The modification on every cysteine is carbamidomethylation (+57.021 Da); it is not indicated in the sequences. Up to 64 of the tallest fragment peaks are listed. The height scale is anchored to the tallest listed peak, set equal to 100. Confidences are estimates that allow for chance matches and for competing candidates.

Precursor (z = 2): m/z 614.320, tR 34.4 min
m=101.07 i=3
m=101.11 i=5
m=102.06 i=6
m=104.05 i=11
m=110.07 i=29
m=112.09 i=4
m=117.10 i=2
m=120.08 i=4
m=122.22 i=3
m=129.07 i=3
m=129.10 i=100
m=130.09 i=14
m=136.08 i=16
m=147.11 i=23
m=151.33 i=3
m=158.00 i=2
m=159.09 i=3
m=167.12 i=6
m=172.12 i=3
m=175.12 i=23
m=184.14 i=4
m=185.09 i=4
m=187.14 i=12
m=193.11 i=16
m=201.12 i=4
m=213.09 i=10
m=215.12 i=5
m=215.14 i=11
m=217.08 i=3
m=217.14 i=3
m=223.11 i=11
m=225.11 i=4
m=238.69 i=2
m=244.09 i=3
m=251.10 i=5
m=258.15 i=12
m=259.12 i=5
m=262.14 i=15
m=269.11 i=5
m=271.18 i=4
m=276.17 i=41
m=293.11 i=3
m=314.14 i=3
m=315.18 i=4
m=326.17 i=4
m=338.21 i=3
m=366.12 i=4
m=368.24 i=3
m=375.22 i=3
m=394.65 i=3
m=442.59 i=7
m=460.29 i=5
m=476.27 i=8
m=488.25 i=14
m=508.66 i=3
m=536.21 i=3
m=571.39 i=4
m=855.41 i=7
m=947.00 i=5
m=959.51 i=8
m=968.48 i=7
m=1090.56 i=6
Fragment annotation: 147.11 (y1 +K); 262.14 (y2 +D); 375.22 (y3 +L); 476.27 (y4 +T); 855.41 (y7 +SYE); 968.48 (y8 +L); 129.10 (y1-H2O); 130.09 (y1-NH3); 101.11 (a1); 102.06 (E immonium); 104.05 (M immonium); 136.08 (Y immonium)
ID: KMLSYETLDK
Assignment confidence: very high
Mods: none
Theoretical neutral mass: 1226.6217 Da
Intensity explained: 39%
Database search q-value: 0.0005
Protein: Tyrosine--tRNA ligase (tyrS, A0A0B7H1I0)
Position in protein: 88-97
Residues the ladder does not order: K1-M2, S4-E6

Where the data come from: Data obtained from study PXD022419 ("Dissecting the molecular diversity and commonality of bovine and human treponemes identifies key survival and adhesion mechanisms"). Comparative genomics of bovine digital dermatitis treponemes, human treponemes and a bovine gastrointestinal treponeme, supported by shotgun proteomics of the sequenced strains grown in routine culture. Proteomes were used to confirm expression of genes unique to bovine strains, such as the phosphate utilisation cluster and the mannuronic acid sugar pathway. Experimental condition: material: cell pellet. Protease used: trypsin. Run on Q Exactive.